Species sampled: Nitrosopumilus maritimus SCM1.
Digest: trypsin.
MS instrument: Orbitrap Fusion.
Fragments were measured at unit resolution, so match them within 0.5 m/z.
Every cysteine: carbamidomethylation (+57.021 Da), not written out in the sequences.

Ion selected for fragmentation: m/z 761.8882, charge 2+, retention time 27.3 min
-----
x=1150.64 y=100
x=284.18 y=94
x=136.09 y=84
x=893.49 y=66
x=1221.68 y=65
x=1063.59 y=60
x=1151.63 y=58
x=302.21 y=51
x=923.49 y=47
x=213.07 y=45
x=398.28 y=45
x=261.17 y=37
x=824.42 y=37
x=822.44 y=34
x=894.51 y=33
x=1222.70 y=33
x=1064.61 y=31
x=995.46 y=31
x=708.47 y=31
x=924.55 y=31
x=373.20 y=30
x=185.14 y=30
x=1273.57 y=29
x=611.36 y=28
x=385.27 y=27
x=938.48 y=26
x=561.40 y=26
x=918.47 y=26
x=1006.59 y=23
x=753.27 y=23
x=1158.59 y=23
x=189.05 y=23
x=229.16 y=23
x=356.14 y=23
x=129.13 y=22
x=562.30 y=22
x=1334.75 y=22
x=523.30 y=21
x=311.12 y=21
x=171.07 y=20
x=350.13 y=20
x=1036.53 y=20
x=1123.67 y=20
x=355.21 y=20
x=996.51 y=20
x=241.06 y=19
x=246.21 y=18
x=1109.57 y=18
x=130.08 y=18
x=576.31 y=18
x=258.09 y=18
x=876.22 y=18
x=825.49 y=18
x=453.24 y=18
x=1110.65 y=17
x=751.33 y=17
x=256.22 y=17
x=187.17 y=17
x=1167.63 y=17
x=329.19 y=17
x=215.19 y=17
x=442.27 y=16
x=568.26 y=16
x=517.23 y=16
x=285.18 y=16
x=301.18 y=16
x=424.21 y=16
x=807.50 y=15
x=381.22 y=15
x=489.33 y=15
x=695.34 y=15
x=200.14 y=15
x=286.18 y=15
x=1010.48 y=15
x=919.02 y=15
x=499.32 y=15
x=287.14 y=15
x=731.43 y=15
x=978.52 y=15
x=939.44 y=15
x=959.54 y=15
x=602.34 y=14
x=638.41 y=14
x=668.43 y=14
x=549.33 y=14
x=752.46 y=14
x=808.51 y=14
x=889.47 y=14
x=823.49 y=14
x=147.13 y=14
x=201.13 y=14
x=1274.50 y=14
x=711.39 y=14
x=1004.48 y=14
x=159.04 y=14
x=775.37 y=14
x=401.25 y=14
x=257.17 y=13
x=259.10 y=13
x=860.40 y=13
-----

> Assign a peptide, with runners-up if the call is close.
1) STLASGLANFYHNK | 0.99

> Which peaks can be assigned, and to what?
y1: 147.13
y2: 261.17
y3: 398.28
y4: 561.40
y5: 708.47
y6: 822.44
y7: 893.49
y8: 1006.59
y9: 1063.59
y10: 1150.64
y11: 1221.68
y11++: 611.36
y12: 1334.75
b2: 189.05
b3: 302.21
b4: 373.20
b6: 517.23
y1-H2O: 129.13
y3-NH3: 381.22
b2-H2O: 171.07
b3-H2O: 284.18
b4-H2O: 355.21
b5-H2O: 442.27
b6-H2O: 499.32
a6: 489.33
imm Y: 136.09
y6 isotope: 823.49
y7 isotope: 894.51
y9 isotope: 1064.61
y10 isotope: 1151.63
y11 isotope: 1222.70

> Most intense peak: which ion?
At m/z 1150.64: y10, corresponding to the last 10 residues (SGLANFYHNK), charge 1+.

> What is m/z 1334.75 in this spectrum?
Peak at m/z 1334.75, assigned y12: the last 12 residues (LASGLANFYHNK), charge 1+.

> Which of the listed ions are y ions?
y1, y2, y3, y4, y5, y6, y7, y8, y9, y10, y11 and y12.

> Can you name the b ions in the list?
b2, b3, b4 and b6.